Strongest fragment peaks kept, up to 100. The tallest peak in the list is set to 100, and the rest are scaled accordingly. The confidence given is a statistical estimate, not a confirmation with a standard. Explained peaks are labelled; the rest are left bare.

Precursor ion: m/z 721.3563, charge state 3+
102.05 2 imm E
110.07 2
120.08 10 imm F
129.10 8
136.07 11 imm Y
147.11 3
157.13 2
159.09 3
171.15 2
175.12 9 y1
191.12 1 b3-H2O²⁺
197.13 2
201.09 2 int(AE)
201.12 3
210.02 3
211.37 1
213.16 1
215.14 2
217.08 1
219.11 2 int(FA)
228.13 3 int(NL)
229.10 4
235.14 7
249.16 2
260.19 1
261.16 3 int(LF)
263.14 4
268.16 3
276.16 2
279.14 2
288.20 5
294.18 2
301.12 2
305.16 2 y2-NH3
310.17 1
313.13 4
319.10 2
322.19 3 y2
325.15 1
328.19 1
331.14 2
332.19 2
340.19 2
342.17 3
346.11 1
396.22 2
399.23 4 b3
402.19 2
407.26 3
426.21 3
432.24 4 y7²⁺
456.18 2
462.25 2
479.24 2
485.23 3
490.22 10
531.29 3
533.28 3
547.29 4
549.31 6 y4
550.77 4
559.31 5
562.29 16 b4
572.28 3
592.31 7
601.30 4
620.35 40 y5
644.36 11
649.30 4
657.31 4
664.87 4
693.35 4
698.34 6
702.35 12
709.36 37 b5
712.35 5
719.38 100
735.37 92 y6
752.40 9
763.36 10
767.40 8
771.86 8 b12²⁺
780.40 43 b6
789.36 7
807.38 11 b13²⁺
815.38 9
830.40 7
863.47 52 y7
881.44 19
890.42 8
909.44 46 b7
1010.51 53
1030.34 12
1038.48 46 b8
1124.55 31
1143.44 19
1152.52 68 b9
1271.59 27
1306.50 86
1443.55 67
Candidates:
1) RIEYFAEENFKDANLFR - very high, 99%
Chemical formula: C99H144N26O29; Bond coverage: 13 of 16; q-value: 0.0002; Protein: Uncharacterized protein (PPAR00522_LOCUS16799, A0A7S0VD87); Protein positions: 16-32; Order not fixed by the main ion series: R1-E3, N14-L15

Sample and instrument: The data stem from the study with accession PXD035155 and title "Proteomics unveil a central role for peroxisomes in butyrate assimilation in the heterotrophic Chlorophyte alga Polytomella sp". The biological material was derived from Polytomella sp. SAG 198.80. Sample details: strain: SAG 198.80; material: cells; medium: HAP medium with acetate (1 gC/L); time: exponential growth phase. Cleavage enzyme: trypsin. The mass spectrometer was Q Exactive HF.